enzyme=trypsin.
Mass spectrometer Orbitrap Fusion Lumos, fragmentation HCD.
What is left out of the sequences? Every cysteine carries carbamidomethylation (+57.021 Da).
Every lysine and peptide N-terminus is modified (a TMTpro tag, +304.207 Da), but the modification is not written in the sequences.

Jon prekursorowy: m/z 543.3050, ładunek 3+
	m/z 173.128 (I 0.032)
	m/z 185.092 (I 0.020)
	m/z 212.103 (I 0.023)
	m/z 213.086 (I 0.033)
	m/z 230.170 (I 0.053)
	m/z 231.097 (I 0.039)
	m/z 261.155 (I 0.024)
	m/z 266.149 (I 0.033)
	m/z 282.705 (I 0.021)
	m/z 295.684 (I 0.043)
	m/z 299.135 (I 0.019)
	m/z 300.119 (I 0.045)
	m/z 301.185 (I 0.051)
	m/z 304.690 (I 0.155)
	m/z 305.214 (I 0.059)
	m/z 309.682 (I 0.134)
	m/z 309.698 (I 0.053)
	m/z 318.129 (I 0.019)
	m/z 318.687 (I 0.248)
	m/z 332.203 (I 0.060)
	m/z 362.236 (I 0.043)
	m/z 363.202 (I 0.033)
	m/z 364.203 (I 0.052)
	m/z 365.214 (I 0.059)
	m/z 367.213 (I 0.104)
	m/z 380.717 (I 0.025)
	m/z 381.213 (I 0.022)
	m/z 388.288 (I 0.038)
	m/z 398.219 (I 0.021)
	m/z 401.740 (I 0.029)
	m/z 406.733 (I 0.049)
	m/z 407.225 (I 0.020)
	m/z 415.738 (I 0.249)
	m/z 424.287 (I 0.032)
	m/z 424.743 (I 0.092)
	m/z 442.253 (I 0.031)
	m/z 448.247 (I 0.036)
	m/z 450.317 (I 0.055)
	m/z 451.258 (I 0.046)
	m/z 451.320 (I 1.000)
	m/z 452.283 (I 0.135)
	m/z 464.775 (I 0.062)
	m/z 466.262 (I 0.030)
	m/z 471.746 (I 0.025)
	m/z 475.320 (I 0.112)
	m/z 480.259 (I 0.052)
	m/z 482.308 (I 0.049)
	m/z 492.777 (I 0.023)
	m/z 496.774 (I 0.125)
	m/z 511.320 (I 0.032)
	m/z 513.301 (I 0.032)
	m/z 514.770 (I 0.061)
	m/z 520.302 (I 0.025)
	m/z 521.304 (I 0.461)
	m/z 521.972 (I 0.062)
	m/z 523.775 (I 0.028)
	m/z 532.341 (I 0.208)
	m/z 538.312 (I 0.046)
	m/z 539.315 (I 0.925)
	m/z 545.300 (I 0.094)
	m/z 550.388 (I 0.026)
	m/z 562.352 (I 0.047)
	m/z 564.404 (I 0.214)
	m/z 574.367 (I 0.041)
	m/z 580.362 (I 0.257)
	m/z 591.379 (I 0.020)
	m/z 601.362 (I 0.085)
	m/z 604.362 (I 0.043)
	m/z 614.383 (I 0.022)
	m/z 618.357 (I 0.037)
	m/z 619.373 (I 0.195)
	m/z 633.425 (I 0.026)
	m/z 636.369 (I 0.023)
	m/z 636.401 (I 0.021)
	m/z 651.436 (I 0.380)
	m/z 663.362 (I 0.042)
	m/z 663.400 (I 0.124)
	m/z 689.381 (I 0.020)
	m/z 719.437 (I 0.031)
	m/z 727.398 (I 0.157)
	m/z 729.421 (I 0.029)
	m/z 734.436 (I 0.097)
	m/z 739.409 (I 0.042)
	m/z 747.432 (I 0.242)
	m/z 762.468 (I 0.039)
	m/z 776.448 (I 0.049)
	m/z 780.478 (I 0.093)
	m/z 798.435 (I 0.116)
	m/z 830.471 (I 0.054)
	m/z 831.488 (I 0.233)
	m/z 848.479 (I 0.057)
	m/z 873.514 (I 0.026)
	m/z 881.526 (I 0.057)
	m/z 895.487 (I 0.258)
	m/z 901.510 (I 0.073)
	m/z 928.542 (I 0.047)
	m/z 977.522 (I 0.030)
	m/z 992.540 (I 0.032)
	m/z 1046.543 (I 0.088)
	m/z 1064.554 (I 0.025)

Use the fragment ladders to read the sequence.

The 3+ precursor ion, m/z 543.3050, has neutral mass 1626.893 Da.

y ladder from the C-terminus, baseline water + proton = 19.018:
y1 451.320: +432.302 = K(+304.21)
y2 580.362: +129.042 = E
y3 727.398: +147.036 = M(+15.99)
y4 798.435: +71.037 = A
y5 895.487: +97.052 = P
y6 992.540: +97.053 = P
Going from the last y ion to the whole peptide (MH+): 635.36 = a gap, left open

b-ion series, N-terminus onward, starting at 1.007 (a proton):
b1 452.283: +451.276 = F with the terminal +304.21
b2 539.315: +87.032 = S
b3 636.369: +97.054 = P
b5 830.471: +194.102 = a mass that would fit P + P
b6 901.510: +71.039 = A
(MH+ - H2O) less the final b ion: 708.38 = a gap, left open

The spectrum matches FSPPPAM[+15.9949]EK, whose calculated mass is 1626.894 Da.

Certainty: almost certain
Ion assignments: 451.320 is y1; 580.362 is y2; 727.398 is y3; 364.203 is y3++; 798.435 is y4; 895.487 is y5; 448.247 is y5++; 992.540 is y6; 496.774 is y6++; 545.300 is y7++; 452.283 is b1; 539.315 is b2; 636.369 is b3; 830.471 is b5; 901.510 is b6; 562.352 is y2-H2O; 663.400 is y3-CH4SO; 332.203 is y3-CH4SO++; 734.436 is y4-CH4SO; 831.488 is y5-CH4SO; 928.542 is y6-CH4SO; 464.775 is y6-CH4SO++; 513.301 is y7-CH4SO++; 521.304 is b2-H2O; 618.357 is b3-H2O; 424.287 is a1; 511.320 is a2; 873.514 is a6; 521.972 is prec-CH4SO+++; 185.092 is int SP; 266.149 is int PPA; 363.202 is int PPPA; 305.214 is tag ion